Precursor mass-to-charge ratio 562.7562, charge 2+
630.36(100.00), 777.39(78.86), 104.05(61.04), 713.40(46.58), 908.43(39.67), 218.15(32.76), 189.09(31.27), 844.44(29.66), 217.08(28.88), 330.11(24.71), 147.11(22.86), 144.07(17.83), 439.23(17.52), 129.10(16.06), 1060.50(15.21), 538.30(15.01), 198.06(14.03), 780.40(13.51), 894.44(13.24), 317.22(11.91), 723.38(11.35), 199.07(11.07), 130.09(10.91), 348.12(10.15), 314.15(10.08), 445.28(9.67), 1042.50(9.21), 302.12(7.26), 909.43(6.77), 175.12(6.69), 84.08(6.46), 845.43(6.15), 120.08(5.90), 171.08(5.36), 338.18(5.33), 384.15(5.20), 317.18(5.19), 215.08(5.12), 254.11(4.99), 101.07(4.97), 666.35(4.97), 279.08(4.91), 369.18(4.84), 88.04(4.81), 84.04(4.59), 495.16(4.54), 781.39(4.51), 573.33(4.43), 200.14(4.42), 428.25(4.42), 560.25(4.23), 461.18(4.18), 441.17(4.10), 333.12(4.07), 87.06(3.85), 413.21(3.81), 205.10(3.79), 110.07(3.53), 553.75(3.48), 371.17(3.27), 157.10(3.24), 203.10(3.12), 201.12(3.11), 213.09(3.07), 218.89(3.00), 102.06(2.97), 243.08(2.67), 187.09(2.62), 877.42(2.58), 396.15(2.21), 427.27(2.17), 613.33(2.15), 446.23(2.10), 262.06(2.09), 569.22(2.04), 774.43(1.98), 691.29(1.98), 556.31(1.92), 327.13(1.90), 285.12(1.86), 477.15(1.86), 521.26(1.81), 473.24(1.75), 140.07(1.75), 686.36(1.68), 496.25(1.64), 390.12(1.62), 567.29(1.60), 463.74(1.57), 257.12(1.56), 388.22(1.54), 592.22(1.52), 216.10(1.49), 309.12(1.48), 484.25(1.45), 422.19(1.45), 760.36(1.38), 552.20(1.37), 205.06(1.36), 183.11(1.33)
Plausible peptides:
* DTMM(ox)GQQVAK, 99%
PTMs: oxidation on M4
Chemical formula: C44H77N13O17S2
Theoretical neutral mass: 1123.5002 Da
Cleavages seen: 8 of 9
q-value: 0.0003
Protein match: Prostaglandin reductase 1 (PTGR1, Q14914)
Organism: Homo sapiens
Measured neutral mass: 1123.498 Da
Order not fixed by the main ion series: D1-T2
Peak identities:
84.04 Imm-Q-NH3
84.08 Imm-K-NH3
88.04 a(1)
101.07 Imm-Q
104.05 Imm-M
129.10 y(1)-H2O
130.09 y(1)-NH3
147.11 y(1)
189.09 a(2)
199.07 b(2)-H2O
200.14 y(2)-H2O
201.12 y(2)-NH3
205.06 int M(ox)G
217.08 b(2)
218.15 y(2)
257.12 int QQ
279.08 int MM(ox)
314.15 int GQQ
317.22 y(3)
330.11 b(3)-H2O
333.12 int M(ox)GQ
348.12 b(3)
427.27 y(4)-H2O
428.25 y(4)-NH3
445.28 y(4)
461.18 int M(ox)GQQ
477.15 b(4)-H2O
495.16 b(4)
553.75 precursor-H2O++
556.31 y(5)-NH3
573.33 y(5)
613.33 y(6)-NH3
630.36 y(6)
713.40 y(7)-CH4SO
760.36 y(7)-NH3
777.39 y(7)
844.44 y(8)-CH4SO
908.43 y(8)

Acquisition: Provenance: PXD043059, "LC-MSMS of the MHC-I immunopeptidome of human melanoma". The sample was sourced from Homo sapiens. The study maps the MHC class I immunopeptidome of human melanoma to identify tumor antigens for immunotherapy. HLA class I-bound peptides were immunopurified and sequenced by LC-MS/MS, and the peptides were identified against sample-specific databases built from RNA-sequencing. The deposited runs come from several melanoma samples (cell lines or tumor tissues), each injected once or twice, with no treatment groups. Sample details: extract: MHC class I immunoprecipitated peptides. The peptides were analyzed without enzymatic digestion. Tandem mass spectra were obtained on orbitrap.